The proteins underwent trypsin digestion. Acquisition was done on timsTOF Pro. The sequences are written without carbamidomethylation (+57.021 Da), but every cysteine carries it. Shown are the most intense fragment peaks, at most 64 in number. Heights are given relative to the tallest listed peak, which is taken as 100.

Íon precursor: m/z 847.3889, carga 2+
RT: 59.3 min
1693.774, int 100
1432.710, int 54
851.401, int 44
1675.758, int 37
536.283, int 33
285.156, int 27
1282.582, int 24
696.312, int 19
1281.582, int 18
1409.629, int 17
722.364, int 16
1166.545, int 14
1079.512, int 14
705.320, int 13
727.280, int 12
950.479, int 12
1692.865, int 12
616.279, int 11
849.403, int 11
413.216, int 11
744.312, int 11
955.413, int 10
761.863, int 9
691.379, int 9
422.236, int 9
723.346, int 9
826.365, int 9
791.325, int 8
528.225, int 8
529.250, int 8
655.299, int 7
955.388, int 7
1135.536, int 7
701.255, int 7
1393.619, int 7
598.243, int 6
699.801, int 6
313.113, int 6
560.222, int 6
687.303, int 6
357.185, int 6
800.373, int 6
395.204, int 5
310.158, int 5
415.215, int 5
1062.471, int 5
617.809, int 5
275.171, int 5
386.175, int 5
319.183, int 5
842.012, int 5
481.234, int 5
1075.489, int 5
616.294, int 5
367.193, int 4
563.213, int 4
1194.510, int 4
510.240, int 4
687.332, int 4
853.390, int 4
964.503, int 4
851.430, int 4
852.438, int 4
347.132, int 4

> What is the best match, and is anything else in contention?
1. NGLQDSEVEWNFQK, 0.99

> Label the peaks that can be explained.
{"275.17": "y2", "285.16": "b3", "395.20": "b4-H2O", "413.22": "b4", "422.24": "y3", "536.28": "y4", "598.24": "b6-NH3", "696.31": "y11-H2O 2+", "705.32": "y11 2+", "722.36": "y5", "727.28": "b7-NH3", "744.31": "b7", "761.86": "y12 2+", "826.37": "b8-NH3", "851.40": "y6", "950.48": "y7", "955.39": "b9-NH3", "1079.51": "y8", "1166.55": "y9", "1281.58": "y10", "1282.58": "y10 isotope", "1409.63": "y11", "1693.77": "precursor"}